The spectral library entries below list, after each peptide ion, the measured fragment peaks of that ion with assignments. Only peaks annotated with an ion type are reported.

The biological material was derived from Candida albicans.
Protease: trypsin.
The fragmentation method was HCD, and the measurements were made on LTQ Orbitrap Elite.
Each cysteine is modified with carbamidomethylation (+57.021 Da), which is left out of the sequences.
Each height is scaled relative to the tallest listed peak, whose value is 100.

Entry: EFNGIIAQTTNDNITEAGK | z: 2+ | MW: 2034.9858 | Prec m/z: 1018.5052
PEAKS
101.072:11.24 <Q immonium>
102.056:8.34 <a1>
120.081:26.56 <F immonium>
129.103:19.98 <y1-H2O>
130.087:7.37 <y1-NH3>
143.119:8.83 <int. GI-CO>
147.113:12.24 <y1>
171.113:7.00 <int. GI>
172.073:32.93 <int. NG>
204.135:31.88 <y2>
228.136:8.07 <int. NI>
249.125:24.95 <a2>
257.161:15.59 <y3-H2O>
259.109:22.74 <b2-H2O>
262.120:9.54 <int. FN>
275.173:43.14 <y3>
277.119:16.80 <b2>
285.157:42.75 <int. NGI>
319.141:18.19 <int. FNG>
373.152:58.01 <b3-H2O>
386.204:9.16 <y4-H2O>
391.161:10.28 <b3>
404.218:17.44 <y4>
430.175:100.00 <b4-H2O>
448.185:58.45 <b4>
505.265:61.33 <y5>
533.276:47.92 <a5>
543.263:25.15 <b5-H2O>
544.248:18.09 <b5-NH3>
561.270:32.59 <b5>
618.349:14.40 <y6>
656.347:8.62 <b6-H2O>
732.394:27.29 <y7>
847.416:16.75 <y8>
961.463:21.08 <y9>
1062.513:27.61 <y10>
1163.562:45.19 <y11>
1274.592:24.28 <y12-NH3>
1291.617:25.76 <y12>
1344.635:8.55 <y13-H2O>
1345.637:15.21 <y13-NH3>
1362.655:76.17 <y13>
1458.721:11.02 <y14-NH3>
1475.740:60.64 <y14>
Posterior probability: 99%

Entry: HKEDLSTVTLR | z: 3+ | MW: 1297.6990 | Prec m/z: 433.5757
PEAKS
102.056:22.49 <E immonium>
110.072:97.63 <H immonium>
112.088:11.56 <R-NH3 immonium>
157.109:7.59 <y1-H2O>
158.093:38.86 <y1-NH3>
175.120:100.00 <y1>
255.620:8.08 <b4^2+>
266.163:8.97 <b2>
271.177:7.79 <y2-NH3>
288.204:10.81 <y2>
389.253:46.92 <y3>
470.313:11.59 <y4-H2O>
488.326:23.44 <y4>
510.232:11.30 <b4>
589.377:22.37 <y5>
676.403:10.36 <y6>
Posterior probability: 98%